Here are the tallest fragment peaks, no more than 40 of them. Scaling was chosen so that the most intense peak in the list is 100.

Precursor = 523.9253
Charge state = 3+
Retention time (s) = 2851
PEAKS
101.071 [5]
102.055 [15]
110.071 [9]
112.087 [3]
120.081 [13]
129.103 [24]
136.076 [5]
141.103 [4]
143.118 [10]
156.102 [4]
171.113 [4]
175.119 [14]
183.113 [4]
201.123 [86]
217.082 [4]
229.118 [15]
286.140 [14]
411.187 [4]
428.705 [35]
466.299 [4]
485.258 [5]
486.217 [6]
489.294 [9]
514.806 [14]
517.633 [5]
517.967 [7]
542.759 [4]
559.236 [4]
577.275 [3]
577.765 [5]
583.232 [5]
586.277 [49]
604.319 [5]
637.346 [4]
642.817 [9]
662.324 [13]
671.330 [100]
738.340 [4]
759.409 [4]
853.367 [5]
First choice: DIGISIDHDDGTRR
Conf.: confident, 99%
Modifications: none | Molecular formula: C63H104N22O25 | Cleavages seen: 9 of 13 | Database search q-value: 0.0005
What each peak is: 110.07 -> imm(H); 112.09 -> imm(R-NH3); 143.12 -> internal IG-CO; 171.11 -> internal IG; 175.12 -> y1; 201.12 -> a2; 229.12 -> b2; 286.14 -> b3; 428.71 -> y7 2+; 486.22 -> y8 2+; 489.29 -> y4; 542.76 -> y9 2+; 577.28 -> y10-H2O 2+; 577.77 -> y10-NH3 2+; 586.28 -> y10 2+; 604.32 -> y5; 642.82 -> y11 2+; 662.32 -> y12-H2O 2+; 671.33 -> y12 2+

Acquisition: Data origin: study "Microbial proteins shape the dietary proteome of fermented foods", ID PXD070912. The sample: material: tempeh; extract: SDS lysate, S-Trap tryptic peptides. For digestion, trypsin was used. The instrument in this experiment was Orbitrap Exploris 480; ions were fragmented by HCD.